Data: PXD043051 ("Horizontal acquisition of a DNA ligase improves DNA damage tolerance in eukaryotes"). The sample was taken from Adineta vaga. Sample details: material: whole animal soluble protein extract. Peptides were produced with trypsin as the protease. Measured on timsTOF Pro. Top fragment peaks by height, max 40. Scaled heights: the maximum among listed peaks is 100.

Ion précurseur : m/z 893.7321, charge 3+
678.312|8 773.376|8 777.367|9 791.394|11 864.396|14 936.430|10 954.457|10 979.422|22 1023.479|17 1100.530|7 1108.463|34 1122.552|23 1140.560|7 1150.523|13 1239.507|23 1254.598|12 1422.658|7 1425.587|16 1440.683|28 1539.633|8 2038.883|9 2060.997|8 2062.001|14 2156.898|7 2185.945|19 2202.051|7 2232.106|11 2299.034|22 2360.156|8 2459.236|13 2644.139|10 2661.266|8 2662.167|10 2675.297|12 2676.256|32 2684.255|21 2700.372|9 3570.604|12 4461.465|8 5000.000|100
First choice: QTYLGDLYSVNWMEDSDAEDISK
Posterior probability: 0.90
Modifications: none
Formula: C116H171N27O44S
Bond coverage: 10 of 22
Order not fixed by the main ion series: Q1-D6, S9-V10, D17-K23
Interpreted peaks: 678.312 b6; 773.376 b7-H2O; 777.367 y7; 791.394 b7; 864.396 y8; 954.457 b8; 979.422 y9; 1023.479 b9-H2O; 1108.463 y10; 1122.552 b10-H2O; 1140.560 b10; 1239.507 y11; 1254.598 b11; 1422.658 b12-H2O; 1425.587 y12; 1440.683 b12; 1539.633 y13; 2156.898 y19-NH3